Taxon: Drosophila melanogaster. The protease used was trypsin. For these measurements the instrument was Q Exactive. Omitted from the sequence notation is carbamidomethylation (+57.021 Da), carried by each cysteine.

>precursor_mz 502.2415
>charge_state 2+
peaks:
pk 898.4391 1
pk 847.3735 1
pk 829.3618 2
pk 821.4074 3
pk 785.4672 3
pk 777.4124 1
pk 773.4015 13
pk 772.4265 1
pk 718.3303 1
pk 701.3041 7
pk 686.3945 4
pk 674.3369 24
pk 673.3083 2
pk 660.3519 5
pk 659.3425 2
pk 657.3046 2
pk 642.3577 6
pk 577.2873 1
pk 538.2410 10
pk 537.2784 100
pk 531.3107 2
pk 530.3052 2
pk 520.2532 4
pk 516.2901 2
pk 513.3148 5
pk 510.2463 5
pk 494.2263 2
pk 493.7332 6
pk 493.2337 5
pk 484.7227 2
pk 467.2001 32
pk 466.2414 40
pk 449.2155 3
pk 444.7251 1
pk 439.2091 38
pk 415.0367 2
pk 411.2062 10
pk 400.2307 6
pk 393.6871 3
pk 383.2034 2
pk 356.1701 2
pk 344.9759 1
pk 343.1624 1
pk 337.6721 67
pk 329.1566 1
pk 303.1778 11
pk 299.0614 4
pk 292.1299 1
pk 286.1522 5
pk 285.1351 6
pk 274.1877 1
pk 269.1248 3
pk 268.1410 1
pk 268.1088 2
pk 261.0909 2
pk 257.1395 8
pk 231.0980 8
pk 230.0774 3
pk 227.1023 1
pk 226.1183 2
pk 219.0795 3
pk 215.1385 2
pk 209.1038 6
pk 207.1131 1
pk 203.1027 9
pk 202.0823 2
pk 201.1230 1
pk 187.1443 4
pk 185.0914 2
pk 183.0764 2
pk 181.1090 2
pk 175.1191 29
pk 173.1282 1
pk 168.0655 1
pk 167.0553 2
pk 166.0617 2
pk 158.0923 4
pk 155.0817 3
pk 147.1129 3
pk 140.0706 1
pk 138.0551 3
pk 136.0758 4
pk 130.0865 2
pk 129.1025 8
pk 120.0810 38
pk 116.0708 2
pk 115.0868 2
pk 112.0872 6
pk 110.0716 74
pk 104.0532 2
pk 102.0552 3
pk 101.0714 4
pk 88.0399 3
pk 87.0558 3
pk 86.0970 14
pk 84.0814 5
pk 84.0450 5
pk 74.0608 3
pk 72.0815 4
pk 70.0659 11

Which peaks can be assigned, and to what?
| m/z | ion |
|---|---|
| 175.1191 | y1 |
| 303.1778 | y2 |
| 466.2414 | y3 |
| 537.2784 | y4 |
| 674.3369 | y5 |
| 337.6721 | y5^2 |
| 821.4074 | y6 |
| 411.2062 | y6^2 |
| 183.0764 | b2 |
| 467.2001 | b4 |
| 538.2410 | b5 |
| 701.3041 | b6 |
| 829.3618 | b7 |
| 158.0923 | y1-NH3 |
| 286.1522 | y2-NH3 |
| 449.2155 | y3-NH3 |
| 520.2532 | y4-NH3 |
| 657.3046 | y5-NH3 |
| 329.1566 | y5-NH3^2 |
| 84.0450 | a1 |
| 155.0817 | a2 |
| 439.2091 | a4 |
| 510.2463 | a5 |
| 673.3083 | a6 |
| 493.2337 | prec-H2O^2 |
| 181.1090 | internal HA-CO |
| 209.1038 | internal HA |
| 257.1395 | internal FH-CO |
| 285.1351 | internal FH |
| 292.1299 | internal YQ |
| 356.1701 | internal AFH |
| 101.0714 | immonium Q |
| 110.0716 | immonium H |
| 112.0872 | immonium R-NH3 |
| 120.0810 | immonium F |
| 136.0758 | immonium Y |
| 493.7332 | prec-H2O^2 M+1 |

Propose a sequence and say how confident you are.
#1 (pyro)-QAFHAYQR | 0.99

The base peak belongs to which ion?
The ion y4 gives the peak at m/z 537.2784; it corresponds to the last 4 residues (AYQR), charge 1+.